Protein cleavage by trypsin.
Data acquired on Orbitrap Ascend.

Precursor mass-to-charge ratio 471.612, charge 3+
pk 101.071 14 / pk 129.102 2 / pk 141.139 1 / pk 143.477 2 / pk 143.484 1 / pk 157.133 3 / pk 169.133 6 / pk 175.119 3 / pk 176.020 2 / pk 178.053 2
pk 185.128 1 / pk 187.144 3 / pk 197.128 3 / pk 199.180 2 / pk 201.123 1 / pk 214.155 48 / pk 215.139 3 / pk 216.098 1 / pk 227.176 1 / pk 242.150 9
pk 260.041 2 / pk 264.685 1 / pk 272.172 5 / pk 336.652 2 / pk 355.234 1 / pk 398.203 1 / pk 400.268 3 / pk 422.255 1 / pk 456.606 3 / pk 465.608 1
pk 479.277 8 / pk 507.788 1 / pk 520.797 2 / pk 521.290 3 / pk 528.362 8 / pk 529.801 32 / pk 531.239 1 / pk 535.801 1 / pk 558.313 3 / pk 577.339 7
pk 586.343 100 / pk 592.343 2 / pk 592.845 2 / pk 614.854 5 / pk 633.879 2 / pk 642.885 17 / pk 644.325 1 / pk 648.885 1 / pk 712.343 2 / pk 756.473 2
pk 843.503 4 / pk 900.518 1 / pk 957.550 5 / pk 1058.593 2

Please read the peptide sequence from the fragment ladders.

The precursor appears at m/z 471.612 with charge 3+; its neutral mass is 1411.814 Da.

Reading the y ions from the C-terminus, with water plus a proton (19.018) as the start:
y1 175.119: +156.101 = R
y2 272.172: +97.053 = P
y3 400.268: +128.096 = K
y4 528.362: +128.094 = K
y6 756.473: +228.111 = a gap that may be D + L/I, or E + V, or M + P (this step gives no order)
y7 843.503: +87.030 = S
y8 957.550: +114.047 = N
y9 1058.593: +101.043 = T
Delta (MH+ - last y): 354.23 = an open gap

b ladder, starting at 1.007 for a proton, read from the N-terminus:
b2 242.150: +241.143 = a gap that may be L/I + Q (this step gives no order)
b3 355.234: +113.084 = L/I

Result: <gap 241.143>LTNS<gap 228.111>KKPR, incomplete where a mass is shown. Mass does not tell L from I, so L stands for either.

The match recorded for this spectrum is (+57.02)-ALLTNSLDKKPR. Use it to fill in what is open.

241.143 Da is (+57.02)-AL, whose residues add up to 241.143.
228.111 Da is LD, whose residues add up to 228.111.
Calculated mass 1411.815 Da; observed 1411.814 Da.

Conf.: fairly high, 85%
Fragment assignments: a1 = 101.07, y1 = 175.12, int LT-CO = 187.14, int LT-H2O = 197.13, int LL-CO = 199.18, int SL = 201.12, a2 = 214.16, int LT = 215.14, int TN = 216.10, int LL = 227.18, b2 = 242.15, y4++ = 264.69, y2 = 272.17, b3 = 355.23, y3 = 400.27, y7++ = 422.26, p-H2O+++ = 465.61, y8++ = 479.28, y9-H2O++ = 520.80, y9-NH3++ = 521.29, y4 = 528.36, y9++ = 529.80, y10-H2O++ = 577.34, y10++ = 586.34, y11-H2O++ = 633.88, y11++ = 642.89, y6 = 756.47, y7 = 843.50, y8 = 957.55, y9 = 1058.59